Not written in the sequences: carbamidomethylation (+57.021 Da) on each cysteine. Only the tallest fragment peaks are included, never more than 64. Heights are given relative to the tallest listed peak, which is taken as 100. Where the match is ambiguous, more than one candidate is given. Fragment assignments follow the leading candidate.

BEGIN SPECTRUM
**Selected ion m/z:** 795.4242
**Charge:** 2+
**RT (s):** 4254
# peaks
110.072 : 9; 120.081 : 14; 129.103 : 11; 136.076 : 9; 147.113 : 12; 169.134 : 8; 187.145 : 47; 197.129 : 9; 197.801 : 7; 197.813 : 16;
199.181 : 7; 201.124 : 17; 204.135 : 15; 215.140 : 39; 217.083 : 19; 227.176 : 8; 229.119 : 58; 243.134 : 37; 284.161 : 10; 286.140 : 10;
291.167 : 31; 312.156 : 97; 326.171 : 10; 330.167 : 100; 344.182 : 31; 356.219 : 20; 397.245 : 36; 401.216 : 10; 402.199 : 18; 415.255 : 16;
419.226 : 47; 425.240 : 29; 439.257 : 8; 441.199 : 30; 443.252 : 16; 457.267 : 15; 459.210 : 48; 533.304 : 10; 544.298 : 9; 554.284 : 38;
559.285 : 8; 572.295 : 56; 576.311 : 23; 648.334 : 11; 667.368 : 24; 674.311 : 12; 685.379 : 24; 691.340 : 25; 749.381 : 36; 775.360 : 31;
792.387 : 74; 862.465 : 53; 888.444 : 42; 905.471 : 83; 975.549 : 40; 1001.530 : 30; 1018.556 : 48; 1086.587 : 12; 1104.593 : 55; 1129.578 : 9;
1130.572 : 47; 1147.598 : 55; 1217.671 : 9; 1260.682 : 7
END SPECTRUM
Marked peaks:
| m/z | ion |
|---|---|
| 147.113 | y1 +K |
| 204.135 | y2 +G |
| 291.167 | y3 +S |
| 576.311 | y5 +RQ[Deamidated] |
| 691.340 | y6 +D |
| 792.387 | y7 +T |
| 905.471 | y8 +I |
| 1018.556 | y9 +I |
| 1147.598 | y10 +E |
| 1260.682 | y11 +I |
| 229.119 | b2 +ID |
| 330.167 | b3 +T |
| 443.252 | b4 +I |
| 572.295 | b5 +E |
| 685.379 | b6 +I |
| 129.103 | y1-H2O |
| 402.199 | y4-H2O |
| 559.285 | y5-NH3 |
| 674.311 | y6-NH3 |
| 775.360 | y7-NH3 |
| 888.444 | y8-NH3 |
| 1001.530 | y9-NH3 |
| 1129.578 | y10-H2O |
| 1130.572 | y10-NH3 |
| 312.156 | b3-H2O |
| 425.240 | b4-H2O |
| 554.284 | b5-H2O |
| 667.368 | b6-H2O |
| 201.124 | a2 |
| 415.255 | a4 |
| 544.298 | a5 |
| 187.145 | internal TI-CO |
| 197.129 | internal TI-H2O |
| 199.181 | internal II-CO |
| 215.140 | internal TI |
| 217.083 | internal DT |
| 227.176 | internal II |
| 243.134 | internal IE |
| 326.171 | internal TIE-H2O |
| 344.182 | internal TIE |
| 356.219 | internal IEI |
| 457.267 | internal TIEI |
| 459.210 | internal DTIE |
Plausible peptides:
* IDTIEIITDRQ[Deamidated]SGK (confidence 70%)
* IDTIEIITDR[Deamidated]QSGK (confidence 25%)
These differ only in where the modification sits.
Protein: Heterogeneous nuclear ribonucleoproteins A2/B1 (HNRNPA2B1, P22626)
Species: Homo sapiens
Measured neutral mass: 1588.834 Da

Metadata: This sample is of Homo sapiens origin. Saliva proteomes were collected with cotton swabs from healthy donors at waking and after breakfast and tooth brushing. Single-run and basic reversed-phase fractionated measurements quantify human and bacterial proteins. The design supports comparing the waking state with the post-prandial state. Sample details: material: saliva; clinical group: healthy; fraction: 1. Proteins were digested with trypsin. Fragmentation mode: HCD.